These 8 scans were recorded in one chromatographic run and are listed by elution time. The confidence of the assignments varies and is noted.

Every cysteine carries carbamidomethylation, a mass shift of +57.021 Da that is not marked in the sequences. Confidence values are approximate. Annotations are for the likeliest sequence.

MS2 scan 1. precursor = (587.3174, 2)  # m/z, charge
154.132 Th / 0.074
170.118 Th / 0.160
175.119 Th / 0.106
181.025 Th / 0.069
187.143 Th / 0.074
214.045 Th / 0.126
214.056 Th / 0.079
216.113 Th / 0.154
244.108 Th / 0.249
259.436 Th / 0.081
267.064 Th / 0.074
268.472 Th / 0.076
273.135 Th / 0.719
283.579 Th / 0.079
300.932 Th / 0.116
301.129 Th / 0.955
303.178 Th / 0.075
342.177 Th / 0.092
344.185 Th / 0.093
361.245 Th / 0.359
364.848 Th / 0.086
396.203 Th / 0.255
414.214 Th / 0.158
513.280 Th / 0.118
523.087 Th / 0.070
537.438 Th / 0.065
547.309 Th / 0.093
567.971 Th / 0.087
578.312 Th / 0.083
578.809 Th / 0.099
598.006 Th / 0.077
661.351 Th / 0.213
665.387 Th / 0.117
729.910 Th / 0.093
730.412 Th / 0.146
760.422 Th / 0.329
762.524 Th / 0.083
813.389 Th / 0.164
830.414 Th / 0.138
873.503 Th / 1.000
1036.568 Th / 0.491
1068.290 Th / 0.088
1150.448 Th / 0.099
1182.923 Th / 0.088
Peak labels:
y2: 361.245
y4: 547.309
y5: 661.351
y6: 760.422
y7: 873.503
y8: 1036.568
b2: 301.129
b3: 414.214
b4: 513.280
b7: 813.389
b3-H2O: 396.203
a2: 273.135
prec-H2O²⁺: 578.312
prec-NH3²⁺: 578.809
First choice: HYIVNGEKK(+86.04) - probable, 85% / HYIVNGEK(+86.04)K - unlikely, 5%
Calculated monoisotopic mass: 1172.6190 Da; Error: +1.1 ppm; Explained intensity: 63%; Precursor neutral mass: 1172.620 Da

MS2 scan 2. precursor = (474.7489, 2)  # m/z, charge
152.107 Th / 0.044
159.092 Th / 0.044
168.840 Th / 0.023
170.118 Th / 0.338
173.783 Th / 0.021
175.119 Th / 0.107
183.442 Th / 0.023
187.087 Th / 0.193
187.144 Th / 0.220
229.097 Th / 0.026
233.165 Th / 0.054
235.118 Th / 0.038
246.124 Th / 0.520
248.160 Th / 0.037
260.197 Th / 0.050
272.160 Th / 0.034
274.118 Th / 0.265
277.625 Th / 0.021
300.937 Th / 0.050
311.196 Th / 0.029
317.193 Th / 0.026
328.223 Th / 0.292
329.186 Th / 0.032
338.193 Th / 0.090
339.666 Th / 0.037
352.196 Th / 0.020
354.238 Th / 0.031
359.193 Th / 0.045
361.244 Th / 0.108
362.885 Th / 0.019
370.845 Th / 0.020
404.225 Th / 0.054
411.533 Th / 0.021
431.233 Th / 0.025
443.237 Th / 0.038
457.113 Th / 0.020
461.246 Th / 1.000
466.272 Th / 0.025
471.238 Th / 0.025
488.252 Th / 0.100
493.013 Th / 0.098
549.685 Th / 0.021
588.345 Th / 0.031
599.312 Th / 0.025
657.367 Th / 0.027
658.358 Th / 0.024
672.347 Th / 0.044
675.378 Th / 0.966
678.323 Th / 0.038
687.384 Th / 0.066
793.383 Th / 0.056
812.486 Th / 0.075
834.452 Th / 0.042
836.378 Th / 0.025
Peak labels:
y1: 175.119
y3: 317.193
y4: 404.225
y5: 461.246
y6: 675.378
y6²⁺: 338.193
y7²⁺: 431.233
b2: 274.118
b3: 488.252
y5-H2O: 443.237
y6-H2O: 657.367
y6-NH3: 658.358
y6-H2O²⁺: 329.186
a2: 246.124
int. K(+86.04)G: 272.160
int. K(+86.04)GS: 359.193
imm W: 159.092
First choice: SWK(+86.04)GSAAR - probable, 90%
Calculated monoisotopic mass: 947.4825 Da; Error: +0.8 ppm; Explained intensity: 60%; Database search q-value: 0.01; Precursor neutral mass: 947.483 Da

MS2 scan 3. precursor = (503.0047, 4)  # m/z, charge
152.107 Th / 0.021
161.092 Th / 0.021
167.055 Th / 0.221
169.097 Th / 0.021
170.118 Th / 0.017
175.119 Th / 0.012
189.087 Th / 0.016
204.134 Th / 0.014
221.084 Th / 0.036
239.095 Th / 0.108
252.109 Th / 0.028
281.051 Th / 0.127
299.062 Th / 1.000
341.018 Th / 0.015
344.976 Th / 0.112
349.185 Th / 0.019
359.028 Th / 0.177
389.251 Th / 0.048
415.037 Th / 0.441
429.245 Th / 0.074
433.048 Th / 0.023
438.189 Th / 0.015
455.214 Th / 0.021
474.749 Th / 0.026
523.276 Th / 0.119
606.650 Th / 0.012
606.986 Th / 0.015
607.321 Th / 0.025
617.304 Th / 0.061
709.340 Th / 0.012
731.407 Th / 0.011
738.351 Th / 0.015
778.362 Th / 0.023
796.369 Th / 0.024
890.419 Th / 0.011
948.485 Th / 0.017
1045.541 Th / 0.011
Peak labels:
y2: 204.134
y4: 429.245
y7: 738.351
y9: 948.485
y9²⁺: 474.749
y10: 1045.541
y10²⁺: 523.276
y10³⁺: 349.185
y12²⁺: 607.321
b2: 252.109
b3: 438.189
b5: 709.340
b6: 796.369
b6-H2O: 778.362
First choice: NHWK(+86.04)GSPAPPLGHDPQGK - possible, 40% / other - possible, 60%
Precursor neutral mass: 2007.990 Da

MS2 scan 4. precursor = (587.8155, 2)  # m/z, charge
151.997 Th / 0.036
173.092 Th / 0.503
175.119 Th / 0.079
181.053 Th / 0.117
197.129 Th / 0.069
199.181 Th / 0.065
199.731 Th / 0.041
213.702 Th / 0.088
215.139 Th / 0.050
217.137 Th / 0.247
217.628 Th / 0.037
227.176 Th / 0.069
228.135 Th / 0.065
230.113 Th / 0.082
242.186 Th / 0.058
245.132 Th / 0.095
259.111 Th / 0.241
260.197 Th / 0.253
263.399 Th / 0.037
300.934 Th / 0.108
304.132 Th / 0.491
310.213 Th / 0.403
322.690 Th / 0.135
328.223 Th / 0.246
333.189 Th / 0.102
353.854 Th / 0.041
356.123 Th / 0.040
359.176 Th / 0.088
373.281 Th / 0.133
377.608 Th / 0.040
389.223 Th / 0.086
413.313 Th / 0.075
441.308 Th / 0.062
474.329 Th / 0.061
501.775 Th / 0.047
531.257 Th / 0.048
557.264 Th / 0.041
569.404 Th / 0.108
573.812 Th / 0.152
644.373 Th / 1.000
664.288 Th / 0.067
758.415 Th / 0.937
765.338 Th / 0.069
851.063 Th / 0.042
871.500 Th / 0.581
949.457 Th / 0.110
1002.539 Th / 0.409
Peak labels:
y1: 175.119
y3: 333.189
y5: 644.373
y5²⁺: 322.690
y6: 758.415
y7: 871.500
y8: 1002.539
y8²⁺: 501.775
b2: 173.092
b3: 304.132
b5: 531.257
int. MI-CO: 217.137
int. IN: 228.135
int. MI: 245.132
int. MIN: 359.176
First choice: TAMINPK(+86.04)ASR - probable, 90%
Calculated monoisotopic mass: 1173.6176 Da; Error: -1.0 ppm; Explained intensity: 61%; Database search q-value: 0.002; Precursor neutral mass: 1173.616 Da

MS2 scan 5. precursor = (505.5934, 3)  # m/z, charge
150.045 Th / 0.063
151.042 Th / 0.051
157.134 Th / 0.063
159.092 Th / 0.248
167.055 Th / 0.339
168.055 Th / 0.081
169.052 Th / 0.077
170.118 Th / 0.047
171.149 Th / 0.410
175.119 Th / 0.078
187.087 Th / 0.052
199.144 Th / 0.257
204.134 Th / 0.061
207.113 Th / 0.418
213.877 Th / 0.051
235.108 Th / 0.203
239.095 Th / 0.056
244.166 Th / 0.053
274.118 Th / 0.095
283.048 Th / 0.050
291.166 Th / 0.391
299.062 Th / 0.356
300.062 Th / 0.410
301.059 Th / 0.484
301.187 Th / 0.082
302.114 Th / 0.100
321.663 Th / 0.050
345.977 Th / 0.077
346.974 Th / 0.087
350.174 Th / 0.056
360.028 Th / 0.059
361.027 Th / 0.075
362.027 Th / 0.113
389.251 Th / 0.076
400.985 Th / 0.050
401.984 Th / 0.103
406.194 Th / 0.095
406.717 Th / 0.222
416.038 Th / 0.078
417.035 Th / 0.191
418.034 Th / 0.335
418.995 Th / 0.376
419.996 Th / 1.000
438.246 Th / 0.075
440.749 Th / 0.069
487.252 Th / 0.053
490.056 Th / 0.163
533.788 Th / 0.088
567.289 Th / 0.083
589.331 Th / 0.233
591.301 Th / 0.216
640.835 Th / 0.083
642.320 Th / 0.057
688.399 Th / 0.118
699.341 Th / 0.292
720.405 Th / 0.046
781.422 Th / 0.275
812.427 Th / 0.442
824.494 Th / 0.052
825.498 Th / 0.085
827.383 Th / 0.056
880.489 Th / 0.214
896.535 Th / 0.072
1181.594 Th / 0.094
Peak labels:
y2: 244.166
y3: 301.187
y4: 438.246
y5: 567.289
y6: 781.422
y7: 880.489
y7²⁺: 440.749
y8²⁺: 533.788
y9: 1181.594
y9²⁺: 591.301
y10²⁺: 640.835
b2: 235.108
a2: 207.113
imm W: 159.092
First choice: YAVDWVK(+86.04)EHGPK - probable, 90%
Calculated monoisotopic mass: 1513.7565 Da; Error: +1.2 ppm; Explained intensity: 21%; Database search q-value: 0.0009; Precursor neutral mass: 1513.758 Da

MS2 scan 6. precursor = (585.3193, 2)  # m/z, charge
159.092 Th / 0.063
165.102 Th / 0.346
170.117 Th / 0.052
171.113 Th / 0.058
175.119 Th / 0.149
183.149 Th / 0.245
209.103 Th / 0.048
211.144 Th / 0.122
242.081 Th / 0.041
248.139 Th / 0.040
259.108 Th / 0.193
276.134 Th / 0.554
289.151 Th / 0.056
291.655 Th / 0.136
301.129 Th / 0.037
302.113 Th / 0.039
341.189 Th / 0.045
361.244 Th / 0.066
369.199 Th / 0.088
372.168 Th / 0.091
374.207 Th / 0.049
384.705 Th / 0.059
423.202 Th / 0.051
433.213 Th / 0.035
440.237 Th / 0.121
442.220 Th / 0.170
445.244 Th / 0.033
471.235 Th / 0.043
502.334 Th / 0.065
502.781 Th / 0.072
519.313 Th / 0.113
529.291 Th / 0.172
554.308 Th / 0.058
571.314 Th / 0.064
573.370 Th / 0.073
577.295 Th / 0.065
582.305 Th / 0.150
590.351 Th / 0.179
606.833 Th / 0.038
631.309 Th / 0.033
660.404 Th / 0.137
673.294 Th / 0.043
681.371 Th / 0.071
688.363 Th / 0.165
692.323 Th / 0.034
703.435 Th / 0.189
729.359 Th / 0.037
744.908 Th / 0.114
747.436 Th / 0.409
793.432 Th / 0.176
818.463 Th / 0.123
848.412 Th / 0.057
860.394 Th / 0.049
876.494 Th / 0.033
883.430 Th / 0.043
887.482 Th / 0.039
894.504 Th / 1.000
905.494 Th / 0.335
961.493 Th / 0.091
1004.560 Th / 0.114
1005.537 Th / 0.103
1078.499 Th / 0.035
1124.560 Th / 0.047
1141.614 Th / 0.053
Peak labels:
y1: 175.119
y3: 502.334
y4: 573.370
y5: 660.404
y6: 747.436
y7: 894.504
b2: 276.134
b3: 423.202
y7-H2O: 876.494
y8-H2O: 1004.560
y8-NH3: 1005.537
y8-H2O²⁺: 502.781
b2-NH3: 259.108
a2: 248.139
First choice: FQFSSALK(+86.04)R - probable, 90%
Calculated monoisotopic mass: 1168.6241 Da; Error: -0.0 ppm; Explained intensity: 39%; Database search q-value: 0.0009; Precursor neutral mass: 1168.624 Da

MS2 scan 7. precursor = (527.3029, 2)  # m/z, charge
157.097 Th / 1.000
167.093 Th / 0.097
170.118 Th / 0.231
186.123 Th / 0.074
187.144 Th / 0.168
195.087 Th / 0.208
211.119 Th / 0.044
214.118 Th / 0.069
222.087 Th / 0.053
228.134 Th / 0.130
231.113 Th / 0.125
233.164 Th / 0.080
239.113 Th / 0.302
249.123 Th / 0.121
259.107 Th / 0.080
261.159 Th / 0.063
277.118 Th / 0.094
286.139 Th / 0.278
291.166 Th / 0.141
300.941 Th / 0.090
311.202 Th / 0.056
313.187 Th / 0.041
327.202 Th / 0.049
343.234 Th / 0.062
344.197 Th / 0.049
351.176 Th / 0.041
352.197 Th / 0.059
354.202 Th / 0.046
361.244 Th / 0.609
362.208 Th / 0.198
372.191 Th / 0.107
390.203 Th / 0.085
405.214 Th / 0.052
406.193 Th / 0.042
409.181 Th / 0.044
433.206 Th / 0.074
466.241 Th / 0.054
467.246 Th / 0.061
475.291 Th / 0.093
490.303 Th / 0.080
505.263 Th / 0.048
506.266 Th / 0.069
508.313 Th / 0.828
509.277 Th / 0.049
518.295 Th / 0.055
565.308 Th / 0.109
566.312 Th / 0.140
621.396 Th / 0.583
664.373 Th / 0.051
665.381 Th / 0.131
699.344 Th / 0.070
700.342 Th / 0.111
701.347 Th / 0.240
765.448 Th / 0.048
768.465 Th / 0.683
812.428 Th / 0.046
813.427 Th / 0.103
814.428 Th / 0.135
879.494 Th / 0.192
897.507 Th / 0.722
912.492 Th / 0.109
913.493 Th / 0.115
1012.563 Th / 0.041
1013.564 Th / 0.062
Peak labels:
y2: 361.244
y3: 508.313
y4: 621.396
y4²⁺: 311.202
y5: 768.465
y6: 897.507
b2: 157.097
b3: 286.139
b4: 433.206
y2-H2O: 343.234
y3-H2O: 490.303
y6-H2O: 879.494
a4: 405.214
prec-H2O²⁺: 518.295
int. FL-CO: 233.164
int. EF-CO: 249.123
int. EF-H2O: 259.107
int. FL: 261.159
int. EF: 277.118
int. FK(+86.04): 362.208
int. EFL-H2O: 372.191
int. EFL: 390.203
int. LFK(+86.04): 475.291
First choice: GVEFLFK(+86.04)K - likely, 75% / GVEFLFKK(+86.04) - unlikely, 15%
Precursor neutral mass: 1052.591 Da

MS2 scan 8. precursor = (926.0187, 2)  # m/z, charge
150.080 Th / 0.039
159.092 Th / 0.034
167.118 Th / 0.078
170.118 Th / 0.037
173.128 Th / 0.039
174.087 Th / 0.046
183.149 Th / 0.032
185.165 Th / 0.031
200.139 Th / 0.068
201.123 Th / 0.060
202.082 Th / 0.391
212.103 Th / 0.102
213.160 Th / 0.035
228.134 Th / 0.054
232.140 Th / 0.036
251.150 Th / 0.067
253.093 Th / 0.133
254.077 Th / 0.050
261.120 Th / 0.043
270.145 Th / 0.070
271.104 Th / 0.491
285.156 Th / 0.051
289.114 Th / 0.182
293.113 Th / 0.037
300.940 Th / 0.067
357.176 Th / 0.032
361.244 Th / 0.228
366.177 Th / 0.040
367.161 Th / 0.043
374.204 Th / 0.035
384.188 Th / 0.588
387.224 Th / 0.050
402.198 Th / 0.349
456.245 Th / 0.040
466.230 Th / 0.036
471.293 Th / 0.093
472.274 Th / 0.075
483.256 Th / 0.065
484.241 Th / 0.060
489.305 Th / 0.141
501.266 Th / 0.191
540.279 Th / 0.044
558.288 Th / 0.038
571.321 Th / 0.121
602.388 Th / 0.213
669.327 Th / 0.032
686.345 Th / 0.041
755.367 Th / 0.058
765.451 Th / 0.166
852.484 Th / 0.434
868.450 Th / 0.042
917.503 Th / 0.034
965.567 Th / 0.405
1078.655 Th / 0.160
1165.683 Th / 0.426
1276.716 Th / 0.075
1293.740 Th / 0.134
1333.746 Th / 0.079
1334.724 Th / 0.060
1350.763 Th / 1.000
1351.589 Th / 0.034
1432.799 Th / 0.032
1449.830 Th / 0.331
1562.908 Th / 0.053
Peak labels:
y2: 361.244
y3: 489.305
y4: 602.388
y5: 765.451
y6: 852.484
y7: 965.567
y8: 1078.655
y9: 1165.683
y10: 1293.740
y11: 1350.763
y12: 1449.830
y13: 1562.908
b2: 202.082
b3: 289.114
b4: 402.198
b5: 501.266
b6: 558.288
b7: 686.345
y3-H2O: 471.293
y3-NH3: 472.274
y10-NH3: 1276.716
y11-NH3: 1333.746
y12-NH3: 1432.799
b3-H2O: 271.104
b4-H2O: 384.188
b5-H2O: 483.256
b5-NH3: 484.241
b6-H2O: 540.279
b7-NH3: 669.327
b8-H2O: 755.367
b9-H2O: 868.450
a2: 174.087
a3: 261.120
a4: 374.204
prec-NH3²⁺: 917.503
int. SL-CO: 173.128
int. LV-CO: 185.165
int. SL: 201.123
int. LV: 213.160
int. VGQ: 285.156
int. SSLV: 387.224
First choice: NSSLVGQSIISYLQK(+86.04)K - probable, 90%
Calculated monoisotopic mass: 1850.0149 Da; Error: +4.3 ppm; Explained intensity: 84%; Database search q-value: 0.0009; Precursor neutral mass: 1850.023 Da

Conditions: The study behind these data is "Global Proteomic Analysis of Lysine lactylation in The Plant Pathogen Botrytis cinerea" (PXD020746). Proteome-wide survey of lysine lactylation in the necrotrophic plant pathogen Botrytis cinerea. Mycelial proteins from a pooled set of cultures were digested, lactylated peptides were enriched with a pan anti-lactyllysine antibody and identified by LC-MS/MS; there is no comparison between conditions. Recorded for this sample: organism: Botrytis cinerea; strain: B05.10; material: mycelium; genotype: wild type; medium: YEPD; extract: anti-lactyllysine enriched tryptic peptides. Proteins were proteolysed with trypsin. Fragmentation was carried out by HCD, with Q Exactive HF as the instrument.